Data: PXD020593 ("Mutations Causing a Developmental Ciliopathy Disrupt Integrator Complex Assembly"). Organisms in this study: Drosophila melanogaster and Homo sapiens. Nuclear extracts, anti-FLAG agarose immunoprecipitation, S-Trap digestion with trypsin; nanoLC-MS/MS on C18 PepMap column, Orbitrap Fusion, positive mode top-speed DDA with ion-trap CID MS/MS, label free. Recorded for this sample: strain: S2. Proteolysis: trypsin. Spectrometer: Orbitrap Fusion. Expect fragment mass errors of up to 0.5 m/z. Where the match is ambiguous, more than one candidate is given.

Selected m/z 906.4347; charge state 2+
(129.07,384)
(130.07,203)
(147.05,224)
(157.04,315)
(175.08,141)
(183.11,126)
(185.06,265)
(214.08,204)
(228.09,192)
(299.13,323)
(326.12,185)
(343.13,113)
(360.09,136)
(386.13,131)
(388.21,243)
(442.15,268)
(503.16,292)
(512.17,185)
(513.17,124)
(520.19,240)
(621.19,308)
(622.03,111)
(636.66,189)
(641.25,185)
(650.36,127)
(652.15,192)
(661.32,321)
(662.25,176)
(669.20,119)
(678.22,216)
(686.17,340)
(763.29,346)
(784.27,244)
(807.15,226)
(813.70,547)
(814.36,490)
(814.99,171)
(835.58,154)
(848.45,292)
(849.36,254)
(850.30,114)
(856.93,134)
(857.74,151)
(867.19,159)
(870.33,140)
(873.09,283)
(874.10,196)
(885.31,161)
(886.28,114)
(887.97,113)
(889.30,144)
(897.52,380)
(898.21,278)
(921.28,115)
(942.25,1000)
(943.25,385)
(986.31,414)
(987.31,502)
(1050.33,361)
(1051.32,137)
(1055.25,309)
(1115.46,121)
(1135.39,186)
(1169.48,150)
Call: AINSQENLGTYTC[Carbamidomethyl]NVK
Confidence: near certain, 99%
PTMs: carbamidomethylation on C13
Chemical formula: C75H122N22O28S
Calculated monoisotopic mass: 1810.8520 Da
Error: +1.6 ppm
Protein's organism: Drosophila melanogaster
Order not fixed by the main ion series: A1-I2, Q5-E6, N14-V15
Explained peaks: y8 942.25 | y14^2 814.36 | y8 isotope 943.25 | y1-18 129.07 | p-18^2 897.52 | b3 299.13 | a2 157.04 | y9 1055.25 | y5 621.19 | y4-17 503.16 | b2 185.06 | y6 784.27 | y4 520.19 | y1 147.05 | y2-18 228.09 | y7 885.31 | y10 1169.48 | b8 870.33 | y3 360.09 | b4 386.13 | y7 isotope 886.28 | y3-17 343.13 | y5 isotope 622.03